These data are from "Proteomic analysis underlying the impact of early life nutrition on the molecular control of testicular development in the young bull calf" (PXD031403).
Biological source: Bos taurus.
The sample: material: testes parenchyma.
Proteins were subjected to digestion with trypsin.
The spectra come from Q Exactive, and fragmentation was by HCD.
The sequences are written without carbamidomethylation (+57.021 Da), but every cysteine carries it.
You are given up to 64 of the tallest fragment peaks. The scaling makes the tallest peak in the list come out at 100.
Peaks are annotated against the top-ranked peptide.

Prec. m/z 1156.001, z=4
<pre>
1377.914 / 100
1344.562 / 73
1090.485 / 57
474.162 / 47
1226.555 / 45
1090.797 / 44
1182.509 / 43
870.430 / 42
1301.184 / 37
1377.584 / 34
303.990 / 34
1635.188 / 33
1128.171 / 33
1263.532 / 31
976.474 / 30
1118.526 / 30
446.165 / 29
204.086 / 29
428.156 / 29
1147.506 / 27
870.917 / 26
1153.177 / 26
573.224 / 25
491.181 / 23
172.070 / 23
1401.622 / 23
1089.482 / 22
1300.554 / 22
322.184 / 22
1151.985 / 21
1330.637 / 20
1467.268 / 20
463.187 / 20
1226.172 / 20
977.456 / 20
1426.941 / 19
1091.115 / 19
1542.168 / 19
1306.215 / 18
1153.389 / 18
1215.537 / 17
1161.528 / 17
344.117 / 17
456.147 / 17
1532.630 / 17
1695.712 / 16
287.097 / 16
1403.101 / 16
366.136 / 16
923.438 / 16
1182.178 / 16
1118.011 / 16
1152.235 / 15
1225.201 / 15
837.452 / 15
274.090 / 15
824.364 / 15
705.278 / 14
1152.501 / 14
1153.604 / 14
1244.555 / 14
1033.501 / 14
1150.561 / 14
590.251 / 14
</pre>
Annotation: 322.184 y2 | 870.430 y13^2 | 976.474 y15^2 | 1089.482 y17^2 | 1118.011 y18^2 | 1161.528 y19^2 | 1182.178 y29^3 | 1225.201 y30^3 | 1263.532 y31^3 | 1306.215 y32^3 | 1344.562 y33^3 | 1377.584 y34^3 | 172.070 b2 | 287.097 b3 | 344.117 b4 | 491.181 b5 | 590.251 b6 | 705.278 b7 | 474.162 b5-NH3 | 573.224 b6-NH3 | 463.187 a5 | 1182.509 y29^3+i | 1377.914 y34^3+i
Rank 1: NGDGFVDQDEYIADMFSHEESGPEPDWVLSEREQFNEFR - 90%
PTMs: none; Chemical formula: C202H282N52O72S; Calculated monoisotopic mass: 4619.9724 Da; Matched intensity: 42%; Backbone bonds with an ion: 15 of 38; Protein's organism: Bos taurus; Order not shown by the fragments: N1-G2, Y11-E20, P23-E24, P25-D26, W27-E37, F38-R39